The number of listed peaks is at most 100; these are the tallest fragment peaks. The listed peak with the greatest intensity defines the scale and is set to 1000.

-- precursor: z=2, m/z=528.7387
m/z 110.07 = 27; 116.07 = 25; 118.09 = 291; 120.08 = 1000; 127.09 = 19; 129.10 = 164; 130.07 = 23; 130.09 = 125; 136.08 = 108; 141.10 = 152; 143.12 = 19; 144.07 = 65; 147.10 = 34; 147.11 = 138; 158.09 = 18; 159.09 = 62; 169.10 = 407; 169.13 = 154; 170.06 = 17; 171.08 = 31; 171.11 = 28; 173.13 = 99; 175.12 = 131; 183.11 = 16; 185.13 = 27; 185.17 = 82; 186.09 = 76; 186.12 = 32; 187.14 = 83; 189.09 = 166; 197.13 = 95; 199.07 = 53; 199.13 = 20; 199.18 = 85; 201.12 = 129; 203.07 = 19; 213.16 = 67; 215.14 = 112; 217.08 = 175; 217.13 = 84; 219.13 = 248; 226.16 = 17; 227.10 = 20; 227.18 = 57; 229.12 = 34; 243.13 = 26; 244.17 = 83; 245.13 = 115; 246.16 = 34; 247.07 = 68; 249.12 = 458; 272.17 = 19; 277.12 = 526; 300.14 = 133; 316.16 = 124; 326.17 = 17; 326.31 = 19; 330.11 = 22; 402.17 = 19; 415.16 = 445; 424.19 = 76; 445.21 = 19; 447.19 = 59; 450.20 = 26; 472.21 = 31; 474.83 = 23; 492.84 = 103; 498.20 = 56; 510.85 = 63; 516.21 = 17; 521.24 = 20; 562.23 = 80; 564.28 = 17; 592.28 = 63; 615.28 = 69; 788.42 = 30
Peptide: FEFPAMDTV (98%)
Monoisotopic mass: 1055.4634 Da
Precursor error: -0.5 ppm
Bond coverage: 6 of 8
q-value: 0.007
From protein: Ribulose bisphosphate carboxylase large chain (rbcL, A0A0G2QXK2)
Location: 467-475
Measured neutral mass: 1055.463 Da
Stretches of unproven order: F1-E2, M6-D7
Peak labels:
y1 118.09
y2 219.13
b2 277.12
b3 424.19
b4 521.24
b5 592.28
y2-H2O 201.12
y4-H2O 447.19
y6-H2O 615.28
a2 249.12
a5 564.28
int PAM 300.14
int PAMD 415.16
int EFPA 445.21
int PAMDT 516.21
imm F 120.08

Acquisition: Peptides were produced with trypsin as the protease. The experiment used Q Exactive as its mass spectrometer.